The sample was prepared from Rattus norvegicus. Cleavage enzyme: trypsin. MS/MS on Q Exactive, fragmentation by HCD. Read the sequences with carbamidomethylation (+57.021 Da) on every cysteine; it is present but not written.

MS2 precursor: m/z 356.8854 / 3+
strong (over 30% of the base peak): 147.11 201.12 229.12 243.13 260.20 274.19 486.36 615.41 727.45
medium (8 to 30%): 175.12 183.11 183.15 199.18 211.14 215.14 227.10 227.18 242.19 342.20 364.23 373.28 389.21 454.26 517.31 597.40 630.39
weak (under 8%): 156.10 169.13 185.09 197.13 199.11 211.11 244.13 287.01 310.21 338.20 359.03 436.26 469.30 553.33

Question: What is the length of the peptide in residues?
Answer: Number of residues: 9.

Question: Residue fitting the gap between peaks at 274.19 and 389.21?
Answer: Here the gap is 115.02, a match for aspartate (D) with its residue mass of 115.03.

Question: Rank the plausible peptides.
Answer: LEVPLKDVR (almost certain)

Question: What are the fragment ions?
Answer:
ion	m/z
y_1	175.12
y_2	274.19
y_3	389.21
y_4	517.31
y_5	630.39
y_6	727.45
y_6 2+	364.23
b_2	243.13
b_3	342.20
a_2	215.14
int. VPL	310.21
int. PLKD	454.26
int. PLKDV	553.33